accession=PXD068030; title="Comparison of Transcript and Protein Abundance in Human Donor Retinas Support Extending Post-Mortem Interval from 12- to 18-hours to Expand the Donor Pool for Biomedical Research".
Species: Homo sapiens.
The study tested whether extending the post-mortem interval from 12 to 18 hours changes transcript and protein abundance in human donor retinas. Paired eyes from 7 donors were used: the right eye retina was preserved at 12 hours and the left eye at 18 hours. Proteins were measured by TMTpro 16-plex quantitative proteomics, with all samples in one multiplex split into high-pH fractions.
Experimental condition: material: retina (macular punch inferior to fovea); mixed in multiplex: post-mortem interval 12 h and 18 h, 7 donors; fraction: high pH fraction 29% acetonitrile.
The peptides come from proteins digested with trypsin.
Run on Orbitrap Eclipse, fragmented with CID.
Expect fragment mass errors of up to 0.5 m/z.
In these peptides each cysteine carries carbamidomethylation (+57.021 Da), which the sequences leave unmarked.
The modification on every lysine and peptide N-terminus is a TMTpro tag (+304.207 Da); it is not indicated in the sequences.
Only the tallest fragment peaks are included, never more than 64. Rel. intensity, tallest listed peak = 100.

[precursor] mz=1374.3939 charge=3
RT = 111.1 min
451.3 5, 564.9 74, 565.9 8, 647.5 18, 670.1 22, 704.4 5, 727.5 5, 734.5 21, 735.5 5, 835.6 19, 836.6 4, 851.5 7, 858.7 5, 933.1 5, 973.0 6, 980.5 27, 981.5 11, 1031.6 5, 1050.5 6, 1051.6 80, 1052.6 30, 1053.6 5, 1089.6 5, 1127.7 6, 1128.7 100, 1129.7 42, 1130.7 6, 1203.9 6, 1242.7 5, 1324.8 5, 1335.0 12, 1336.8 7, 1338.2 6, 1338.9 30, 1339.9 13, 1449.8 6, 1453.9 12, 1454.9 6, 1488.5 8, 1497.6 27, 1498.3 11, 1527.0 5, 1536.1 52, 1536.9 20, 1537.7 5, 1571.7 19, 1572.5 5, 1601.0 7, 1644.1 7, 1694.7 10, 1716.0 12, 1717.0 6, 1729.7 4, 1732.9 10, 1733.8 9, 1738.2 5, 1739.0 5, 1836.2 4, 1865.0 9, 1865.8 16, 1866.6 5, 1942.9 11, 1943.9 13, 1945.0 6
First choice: SPSQFEAPGPFSEQASLLDLDFDPLPPVTSPVK - secure
Mods: only the fixed ones
Precursor mass error: +1.4 ppm
Backbone bonds with an ion: 18 of 32
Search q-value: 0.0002
Organism: Homo sapiens
Stretches of unproven order: P2-Q4, P8-F11, S12-A15, S16-L18, D19-L20, P24-L25, P27-V28, P31-V32
Matched peaks: 451.3 = y1, 647.5 = y3, 734.5 = y4, 835.6 = y5, 1031.6 = y7, 1128.7 = y8, 564.9 = y8++, 1338.9 = y10, 670.1 = y10++, 1453.9 = y11, 727.5 = y11++, 1601.0 = y12, 1716.0 = y13, 858.7 = y13++, 1336.8 = y22++, 1536.1 = y26++, 1571.7 = y27++, 1865.8 = y32++, 704.4 = b4, 851.5 = b5, 980.5 = b6, 1051.6 = b7, 1449.8 = b11, 1865.0 = b15, 1089.6 = b18++, 1203.9 = b20++, 1335.0 = b22++, 1497.6 = b25++, 1644.1 = b28++, 1694.7 = b29++, 1836.2 = b32++, 1527.0 = y26-H2O++, 1488.5 = b25-H2O++, 735.5 = y4 isotope, 836.6 = y5 isotope, 981.5 = b6 isotope, 1052.6 = b7 isotope, 1129.7 = y8 isotope, 1339.9 = y10 isotope, 1454.9 = y11 isotope, 1717.0 = y13 isotope